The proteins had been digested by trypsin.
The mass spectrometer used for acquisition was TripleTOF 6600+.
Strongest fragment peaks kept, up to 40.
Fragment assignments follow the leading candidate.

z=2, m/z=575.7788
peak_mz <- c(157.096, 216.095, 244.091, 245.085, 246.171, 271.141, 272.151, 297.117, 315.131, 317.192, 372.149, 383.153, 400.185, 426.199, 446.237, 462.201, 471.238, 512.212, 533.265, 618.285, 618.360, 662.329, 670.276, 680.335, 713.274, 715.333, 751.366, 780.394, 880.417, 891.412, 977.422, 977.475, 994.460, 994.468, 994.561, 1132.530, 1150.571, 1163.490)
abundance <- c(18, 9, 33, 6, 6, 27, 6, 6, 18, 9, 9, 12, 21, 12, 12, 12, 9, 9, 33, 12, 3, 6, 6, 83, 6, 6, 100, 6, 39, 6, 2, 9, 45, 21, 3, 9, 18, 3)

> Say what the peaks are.
317.192 y3
446.237 y4
533.265 y5
680.335 y6
751.366 y7
880.417 y8
994.460 y9
157.096 b2
271.141 b3
400.185 b4
618.285 b6
662.329 y6-H2O
977.422 y9-NH3
383.153 b4-NH3
216.095 internal NE-CO
244.091 internal NE
297.117 internal NEA-H2O
315.131 internal NEA
462.201 internal NEAF

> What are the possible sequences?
{"GVNEAFSEAAR": 0.99}

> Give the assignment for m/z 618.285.
mz=618.285; ion=b6; description=the first 6 residues (GVNEAF), charge 1+

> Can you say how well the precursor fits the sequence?
The theoretical m/z is 575.7780, which gives an error of +1.4 ppm.

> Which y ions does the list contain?
y3, y4, y5, y6, y7, y8 and y9.

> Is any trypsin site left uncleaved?
Missed cleavages: none.